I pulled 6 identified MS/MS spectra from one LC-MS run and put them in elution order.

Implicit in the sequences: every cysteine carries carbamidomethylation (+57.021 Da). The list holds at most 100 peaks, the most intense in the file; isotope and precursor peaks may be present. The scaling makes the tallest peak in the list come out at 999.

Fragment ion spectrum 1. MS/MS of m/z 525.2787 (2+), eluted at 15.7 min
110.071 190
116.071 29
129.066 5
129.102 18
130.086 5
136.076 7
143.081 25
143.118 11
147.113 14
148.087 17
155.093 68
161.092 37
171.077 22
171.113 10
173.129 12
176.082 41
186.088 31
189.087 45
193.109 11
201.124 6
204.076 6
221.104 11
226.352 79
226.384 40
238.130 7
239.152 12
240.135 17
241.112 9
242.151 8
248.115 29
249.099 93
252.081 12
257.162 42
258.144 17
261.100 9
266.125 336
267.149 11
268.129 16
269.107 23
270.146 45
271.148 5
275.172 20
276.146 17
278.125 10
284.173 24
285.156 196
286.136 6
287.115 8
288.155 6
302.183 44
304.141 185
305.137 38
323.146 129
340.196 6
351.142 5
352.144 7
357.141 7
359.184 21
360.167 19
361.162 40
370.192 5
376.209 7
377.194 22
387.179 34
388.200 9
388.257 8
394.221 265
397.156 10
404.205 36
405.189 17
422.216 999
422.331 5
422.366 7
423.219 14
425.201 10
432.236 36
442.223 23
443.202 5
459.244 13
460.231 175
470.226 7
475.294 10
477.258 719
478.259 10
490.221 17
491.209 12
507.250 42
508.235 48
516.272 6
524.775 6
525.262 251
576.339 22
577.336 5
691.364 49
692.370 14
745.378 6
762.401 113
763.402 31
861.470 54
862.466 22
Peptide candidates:
- STVADTSIQK | probable, 90%
Assignments: y7 at 762.401 | y8 at 861.470 | y6 at 691.364 | b2 at 189.087 | b3-H2O at 270.146 | y2-H2O at 257.162 | a2 at 161.092 | y7 isotope at 763.402 | y5 at 576.339 | b2-H2O at 171.077 | y8 isotope at 862.466 | y2 at 275.172 | y1-H2O at 129.102 | y2-NH3 at 258.144 | y1 at 147.113 | y6 isotope at 692.370 | y4 at 475.294 | y3 at 388.257 | parent-H2O^2 at 516.272 | b3 at 288.155 | y7-NH3 at 745.378 | b3-H2O isotope at 271.148 | y1-NH3 at 130.086

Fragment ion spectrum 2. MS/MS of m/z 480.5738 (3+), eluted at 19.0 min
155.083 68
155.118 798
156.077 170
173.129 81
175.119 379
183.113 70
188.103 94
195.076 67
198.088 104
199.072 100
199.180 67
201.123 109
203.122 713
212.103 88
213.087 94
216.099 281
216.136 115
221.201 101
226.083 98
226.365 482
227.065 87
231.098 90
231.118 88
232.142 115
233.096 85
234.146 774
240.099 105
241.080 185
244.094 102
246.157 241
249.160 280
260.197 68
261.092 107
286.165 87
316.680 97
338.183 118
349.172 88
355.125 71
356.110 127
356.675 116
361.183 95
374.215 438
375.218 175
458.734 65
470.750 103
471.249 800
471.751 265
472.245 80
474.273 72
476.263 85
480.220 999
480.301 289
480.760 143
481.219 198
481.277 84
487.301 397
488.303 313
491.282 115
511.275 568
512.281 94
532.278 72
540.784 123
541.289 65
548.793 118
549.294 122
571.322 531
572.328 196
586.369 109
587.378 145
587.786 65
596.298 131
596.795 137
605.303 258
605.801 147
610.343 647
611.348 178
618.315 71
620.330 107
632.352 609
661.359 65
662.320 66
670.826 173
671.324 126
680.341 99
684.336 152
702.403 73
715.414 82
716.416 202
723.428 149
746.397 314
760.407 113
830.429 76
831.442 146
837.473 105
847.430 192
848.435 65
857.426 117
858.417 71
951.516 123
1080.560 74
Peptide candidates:
- VMEENNIVHQAR | secure, 99%
Assignments: a2 at 203.122 | y5 at 610.343 | y4 at 511.275 | y3 at 374.215 | y1 at 175.119 | y10^2 at 605.303 | y2 at 246.157 | y5 isotope at 611.348 | y3 isotope at 375.218 | y11^2 at 670.826 | y6 at 723.428 | y10^2 isotope at 605.801 | y10-NH3^2 at 596.795 | y10-H2O^2 at 596.298 | y11^2 isotope at 671.324 | y8 at 951.516 | y9^2 at 540.784 | y7 at 837.473 | y4 isotope at 512.281 | b2 at 231.118 | y8^2 at 476.263 | y9 at 1080.560 | y9^2 isotope at 541.289

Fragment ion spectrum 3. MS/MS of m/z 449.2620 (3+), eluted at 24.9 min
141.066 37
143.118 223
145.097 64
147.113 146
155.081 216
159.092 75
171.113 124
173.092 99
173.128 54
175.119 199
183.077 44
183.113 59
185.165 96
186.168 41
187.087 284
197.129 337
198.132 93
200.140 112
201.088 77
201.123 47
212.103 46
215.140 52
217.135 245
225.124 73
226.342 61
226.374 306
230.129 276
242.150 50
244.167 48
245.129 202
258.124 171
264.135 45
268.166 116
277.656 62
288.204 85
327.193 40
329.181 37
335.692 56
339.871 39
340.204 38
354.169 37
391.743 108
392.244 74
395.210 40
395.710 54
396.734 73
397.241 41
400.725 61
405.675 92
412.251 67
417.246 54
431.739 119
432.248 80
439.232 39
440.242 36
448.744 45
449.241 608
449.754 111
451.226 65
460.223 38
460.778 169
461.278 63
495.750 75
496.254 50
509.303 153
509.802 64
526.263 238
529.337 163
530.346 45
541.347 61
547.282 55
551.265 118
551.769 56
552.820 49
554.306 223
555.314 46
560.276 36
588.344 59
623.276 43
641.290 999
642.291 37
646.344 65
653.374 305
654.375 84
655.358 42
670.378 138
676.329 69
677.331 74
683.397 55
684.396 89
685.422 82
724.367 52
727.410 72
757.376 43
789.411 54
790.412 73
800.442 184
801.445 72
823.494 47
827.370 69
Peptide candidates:
- GLASPPPGGALRPR | probable, 90%
Assignments: a2 at 143.118 | y1 at 175.119 | y9^2 at 460.778 | y10^2 at 509.303 | b2 at 171.113 | y8^2 at 412.251 | y10^2 isotope at 509.802 | y9^2 isotope at 461.278 | y12^2 at 588.344 | b3 at 242.150 | y11^2 at 552.820 | y8 at 823.494 | b4 at 329.181

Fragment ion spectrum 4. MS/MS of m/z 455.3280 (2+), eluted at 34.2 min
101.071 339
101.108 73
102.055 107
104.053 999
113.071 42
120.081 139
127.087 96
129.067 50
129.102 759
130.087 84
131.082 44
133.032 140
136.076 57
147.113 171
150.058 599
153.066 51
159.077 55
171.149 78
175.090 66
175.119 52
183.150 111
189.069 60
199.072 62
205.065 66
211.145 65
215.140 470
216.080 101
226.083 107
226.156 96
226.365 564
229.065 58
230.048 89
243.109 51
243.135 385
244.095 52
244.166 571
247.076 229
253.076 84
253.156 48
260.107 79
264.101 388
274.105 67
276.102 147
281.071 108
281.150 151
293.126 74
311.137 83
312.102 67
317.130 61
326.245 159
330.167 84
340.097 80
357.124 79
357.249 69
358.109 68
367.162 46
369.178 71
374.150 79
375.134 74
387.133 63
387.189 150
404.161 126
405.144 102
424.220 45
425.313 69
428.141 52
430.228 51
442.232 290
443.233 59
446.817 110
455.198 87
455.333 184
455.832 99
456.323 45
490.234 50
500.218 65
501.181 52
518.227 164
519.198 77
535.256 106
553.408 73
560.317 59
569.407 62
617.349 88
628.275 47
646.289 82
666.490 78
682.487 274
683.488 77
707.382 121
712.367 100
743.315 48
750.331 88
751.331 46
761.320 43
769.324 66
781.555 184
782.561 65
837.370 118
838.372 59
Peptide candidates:
- KVLLVLPK | probable, 90%
Assignments: y1-H2O at 129.102 | y2 at 244.166 | y6 at 682.487 | y7 at 781.555 | parent^2 at 455.333 | y1 at 147.113 | parent-NH3^2 at 446.817 | parent^2 isotope at 455.832 | y2-H2O at 226.156 | y1-NH3 at 130.087 | b6 at 666.490 | y6 isotope at 683.488 | a1 at 101.108 | b5 at 553.408 | y3 at 357.249 | b2-NH3 at 211.145 | y7 isotope at 782.561 | y5 at 569.407

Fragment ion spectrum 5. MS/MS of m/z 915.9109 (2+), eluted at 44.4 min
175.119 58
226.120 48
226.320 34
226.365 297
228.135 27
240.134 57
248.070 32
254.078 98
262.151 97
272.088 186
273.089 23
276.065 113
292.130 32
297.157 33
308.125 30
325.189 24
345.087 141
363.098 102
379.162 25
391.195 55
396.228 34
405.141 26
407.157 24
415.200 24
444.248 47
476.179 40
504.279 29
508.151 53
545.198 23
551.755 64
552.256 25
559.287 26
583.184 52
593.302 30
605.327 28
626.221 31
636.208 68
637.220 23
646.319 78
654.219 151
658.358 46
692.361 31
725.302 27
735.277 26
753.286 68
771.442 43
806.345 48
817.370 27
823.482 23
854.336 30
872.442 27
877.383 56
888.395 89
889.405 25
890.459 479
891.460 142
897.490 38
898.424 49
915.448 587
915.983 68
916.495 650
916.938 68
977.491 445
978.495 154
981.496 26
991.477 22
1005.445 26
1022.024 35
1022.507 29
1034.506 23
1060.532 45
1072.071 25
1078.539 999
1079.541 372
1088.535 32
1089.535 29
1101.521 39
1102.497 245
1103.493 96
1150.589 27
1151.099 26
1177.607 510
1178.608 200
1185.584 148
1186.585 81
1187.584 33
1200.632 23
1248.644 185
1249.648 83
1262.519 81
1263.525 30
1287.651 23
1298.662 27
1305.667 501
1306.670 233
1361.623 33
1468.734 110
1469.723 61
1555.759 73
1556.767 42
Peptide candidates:
- DCSYGAVTSPTSTLESR | secure, 99%
Assignments: y10 at 1078.539 | y11 at 1177.607 | y13 at 1305.667 | y8 at 890.459 | y9 at 977.491 | y10 isotope at 1079.541 | y13 isotope at 1306.670 | y11 isotope at 1178.608 | y12 at 1248.644 | y9 isotope at 978.495 | b6 at 654.219 | y8 isotope at 891.460 | b3-H2O at 345.087 | b2 at 276.065 | y14 at 1468.734 | b3 at 363.098 | y2 at 262.151 | y12 isotope at 1249.648 | y15 at 1555.759 | b6-H2O at 636.208 | b7 at 753.286 | y1 at 175.119 | y3 at 391.195 | b4-H2O at 508.151 | b5 at 583.184 | y10-H2O at 1060.532 | y15 isotope at 1556.767 | a2 at 248.070 | internal YGA at 292.130 | a6 at 626.221 | y6 at 692.361 | b8 at 854.336 | internal SYG at 308.125 | y4 at 504.279 | y5 at 605.327 | y8-H2O at 872.442 | internal GAV at 228.135 | b7-H2O at 735.277 | internal SYGA at 379.162 | y13-H2O at 1287.651

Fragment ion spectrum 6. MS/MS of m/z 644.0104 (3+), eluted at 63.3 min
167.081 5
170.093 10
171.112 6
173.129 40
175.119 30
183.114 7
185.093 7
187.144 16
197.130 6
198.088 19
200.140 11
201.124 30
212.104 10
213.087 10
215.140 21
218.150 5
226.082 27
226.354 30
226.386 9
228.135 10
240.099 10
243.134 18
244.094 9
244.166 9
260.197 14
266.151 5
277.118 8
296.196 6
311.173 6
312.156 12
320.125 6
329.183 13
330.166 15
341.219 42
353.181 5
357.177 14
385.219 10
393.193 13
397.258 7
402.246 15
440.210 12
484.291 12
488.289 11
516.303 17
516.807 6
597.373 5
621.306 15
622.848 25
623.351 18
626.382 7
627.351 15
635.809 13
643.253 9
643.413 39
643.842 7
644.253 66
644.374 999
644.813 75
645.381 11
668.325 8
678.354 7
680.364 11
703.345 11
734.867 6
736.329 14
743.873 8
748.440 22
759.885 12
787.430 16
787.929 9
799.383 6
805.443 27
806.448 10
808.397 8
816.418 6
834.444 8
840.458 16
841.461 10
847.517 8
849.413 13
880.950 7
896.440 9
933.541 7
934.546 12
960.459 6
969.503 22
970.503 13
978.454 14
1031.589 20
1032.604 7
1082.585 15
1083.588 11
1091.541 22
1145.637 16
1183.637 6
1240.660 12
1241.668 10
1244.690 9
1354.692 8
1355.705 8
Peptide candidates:
- (ac)-SNITIDPDVKPGEYVIK | probable, 90%
Assignments: y7 at 805.443 | b2-H2O at 226.082 | y11^2 at 622.848 | y11^2 isotope at 623.351 | y14^2 at 787.430 | b3 at 357.177 | y2 at 260.197 | a3 at 329.183 | b4-H2O at 440.210 | y12^2 at 680.364 | y7 isotope at 806.448 | y14^2 isotope at 787.929 | b2 at 244.094 | y11 at 1244.690 | b6-H2O at 668.325 | y8 at 933.541
Another precursor seems to contribute: ISIEMNGTLEDQLSHLK/3 at m/z 643.33, with b2 at 201.124 | y3 at 397.258 | y4 at 484.291 | y5 at 597.373 | y7 at 840.458 | y8 at 969.503 | y9 at 1082.585 | y10 at 1183.637 | y11 at 1240.660 | y12 at 1354.692

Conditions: The sample material stems from Homo sapiens. Digestion: trypsin. Fragment spectra were generated by HCD and measured on Orbitrap Exploris 480.